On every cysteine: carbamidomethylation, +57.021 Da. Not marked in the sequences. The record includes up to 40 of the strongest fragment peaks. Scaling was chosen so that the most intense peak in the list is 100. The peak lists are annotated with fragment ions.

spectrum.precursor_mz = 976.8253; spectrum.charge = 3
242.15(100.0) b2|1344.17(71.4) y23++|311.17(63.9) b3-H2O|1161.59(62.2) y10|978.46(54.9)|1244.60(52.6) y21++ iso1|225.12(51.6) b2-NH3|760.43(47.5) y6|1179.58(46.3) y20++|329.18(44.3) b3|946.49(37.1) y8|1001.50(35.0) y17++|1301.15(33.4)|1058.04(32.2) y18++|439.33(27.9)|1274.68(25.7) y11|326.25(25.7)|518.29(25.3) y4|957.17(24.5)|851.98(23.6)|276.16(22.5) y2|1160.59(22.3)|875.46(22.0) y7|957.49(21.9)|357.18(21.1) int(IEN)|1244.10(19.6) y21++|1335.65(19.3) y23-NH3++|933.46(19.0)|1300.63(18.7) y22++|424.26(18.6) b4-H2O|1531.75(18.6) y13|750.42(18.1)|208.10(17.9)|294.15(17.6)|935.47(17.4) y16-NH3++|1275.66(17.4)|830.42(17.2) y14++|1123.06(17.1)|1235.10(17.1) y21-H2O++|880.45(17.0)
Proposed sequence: IQSIENELDQVQEQLSQAN[Deamidated]NKLEEK
Certainty: 90%
Other possibilities: IQSIENELDQVQEQLSQANN[Deamidated]KLEEK (5%)
Positional isomers that this scan does not fully resolve.
Mods: deamidation on N19
Precursor error: +6.2 ppm
Intensity explained: 72%
Cleavages seen: 15 of 24
Order not shown by the fragments: I1-Q2, N6-E7, D9-V11, E13-Q14, S16-Q17, N20-K21, L22-E23, E24-K25

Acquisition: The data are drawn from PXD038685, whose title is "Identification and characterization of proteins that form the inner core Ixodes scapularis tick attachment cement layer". Organisms in this study: Ixodes scapularis and Oryctolagus cuniculus. Conditions of this sample: extract: urea protein extract, trypsin digest. Peptides were generated by digestion with trypsin. The mass spectrometer was Q Exactive HF.